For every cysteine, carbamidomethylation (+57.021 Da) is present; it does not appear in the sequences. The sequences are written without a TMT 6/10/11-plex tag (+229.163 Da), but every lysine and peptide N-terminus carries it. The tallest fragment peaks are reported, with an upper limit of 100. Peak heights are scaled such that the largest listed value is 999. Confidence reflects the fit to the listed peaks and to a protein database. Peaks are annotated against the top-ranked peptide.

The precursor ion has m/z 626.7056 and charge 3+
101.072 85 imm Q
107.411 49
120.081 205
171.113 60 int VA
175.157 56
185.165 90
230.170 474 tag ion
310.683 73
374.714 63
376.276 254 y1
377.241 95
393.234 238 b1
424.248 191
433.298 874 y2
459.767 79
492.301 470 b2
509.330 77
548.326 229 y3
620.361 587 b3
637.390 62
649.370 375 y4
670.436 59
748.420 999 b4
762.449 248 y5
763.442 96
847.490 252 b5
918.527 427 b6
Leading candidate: YVQQVAVVITDGK [0.99]
Calculated monoisotopic mass: 1877.1028 Da
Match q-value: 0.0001
Source protein: Collagen alpha-6(VI) chain isoform X1 (LOC100535278, A0AC58H351)
Location: 722-734
Precursor neutral mass: 1877.095 Da
Order taken from the database: none

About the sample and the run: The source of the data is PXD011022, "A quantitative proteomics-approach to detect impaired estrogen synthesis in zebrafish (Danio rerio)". Organism(s): Danio rerio. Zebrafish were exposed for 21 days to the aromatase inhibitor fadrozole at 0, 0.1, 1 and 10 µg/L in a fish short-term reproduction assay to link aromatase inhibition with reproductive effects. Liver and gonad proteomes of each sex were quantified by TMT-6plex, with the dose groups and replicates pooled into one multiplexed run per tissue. Experimental condition: material: liver; time: 21 days exposure. Digestion enzyme: trypsin. Instrument for these spectra: Q Exactive.